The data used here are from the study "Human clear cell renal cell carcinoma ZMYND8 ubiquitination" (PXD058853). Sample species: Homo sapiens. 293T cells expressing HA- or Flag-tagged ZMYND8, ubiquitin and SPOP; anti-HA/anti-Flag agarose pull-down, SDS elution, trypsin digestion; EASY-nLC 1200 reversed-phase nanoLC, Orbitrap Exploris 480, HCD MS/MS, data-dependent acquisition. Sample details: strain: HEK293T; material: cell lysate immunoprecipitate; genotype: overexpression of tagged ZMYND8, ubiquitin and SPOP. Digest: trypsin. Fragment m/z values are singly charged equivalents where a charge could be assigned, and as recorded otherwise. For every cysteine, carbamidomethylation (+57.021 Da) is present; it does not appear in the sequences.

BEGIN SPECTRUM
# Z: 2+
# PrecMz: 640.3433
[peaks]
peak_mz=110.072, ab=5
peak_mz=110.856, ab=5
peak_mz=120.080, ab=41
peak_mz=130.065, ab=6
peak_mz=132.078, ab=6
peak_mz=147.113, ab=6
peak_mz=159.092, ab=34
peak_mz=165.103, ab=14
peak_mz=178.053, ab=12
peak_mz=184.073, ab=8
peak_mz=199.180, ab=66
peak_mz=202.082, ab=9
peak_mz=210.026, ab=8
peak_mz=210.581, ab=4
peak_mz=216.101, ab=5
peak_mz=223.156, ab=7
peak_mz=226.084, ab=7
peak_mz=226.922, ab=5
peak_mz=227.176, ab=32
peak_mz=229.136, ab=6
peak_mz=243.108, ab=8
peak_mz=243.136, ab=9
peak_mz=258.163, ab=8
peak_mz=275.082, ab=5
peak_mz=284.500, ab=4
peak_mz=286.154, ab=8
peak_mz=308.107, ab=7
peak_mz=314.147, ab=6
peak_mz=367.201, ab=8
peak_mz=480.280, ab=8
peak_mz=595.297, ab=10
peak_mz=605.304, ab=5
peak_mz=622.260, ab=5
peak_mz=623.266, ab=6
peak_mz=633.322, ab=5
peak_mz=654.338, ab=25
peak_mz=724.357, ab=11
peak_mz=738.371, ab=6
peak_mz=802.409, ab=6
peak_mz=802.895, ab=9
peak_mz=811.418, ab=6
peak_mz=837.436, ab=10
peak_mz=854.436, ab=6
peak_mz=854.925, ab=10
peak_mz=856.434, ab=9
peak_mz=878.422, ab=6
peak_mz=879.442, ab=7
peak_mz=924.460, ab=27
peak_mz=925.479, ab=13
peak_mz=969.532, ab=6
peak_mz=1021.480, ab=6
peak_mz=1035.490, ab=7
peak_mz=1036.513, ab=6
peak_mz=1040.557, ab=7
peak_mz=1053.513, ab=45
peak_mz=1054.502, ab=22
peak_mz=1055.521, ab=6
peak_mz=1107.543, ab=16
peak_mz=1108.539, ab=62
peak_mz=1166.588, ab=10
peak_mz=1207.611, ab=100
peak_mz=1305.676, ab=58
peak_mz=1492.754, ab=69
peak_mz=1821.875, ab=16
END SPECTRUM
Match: ILESLEDLGYK - 99%
Formula: C58H94N12O20; Calculated monoisotopic mass: 1278.6707 Da; Precursor mass error: +1.0 ppm; Matched intensity: 25%; Backbone bonds with an ion: 9 of 10; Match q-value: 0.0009; Measured neutral mass: 1278.672 Da; Cleavage: one end was not made by the enzyme
Assigned peaks:
| m/z | ion |
|---|---|
| 147.113 | y1 |
| 199.180 | a2 |
| 227.176 | b2 |
| 367.201 | y3 |
| 480.280 | y4 |
| 595.297 | y5 |
| 724.357 | y6 |
| 837.436 | y7 |
| 924.460 | y8 |
| 1035.490 | y9-H2O |
| 1053.513 | y9 |
| 1166.588 | y10 |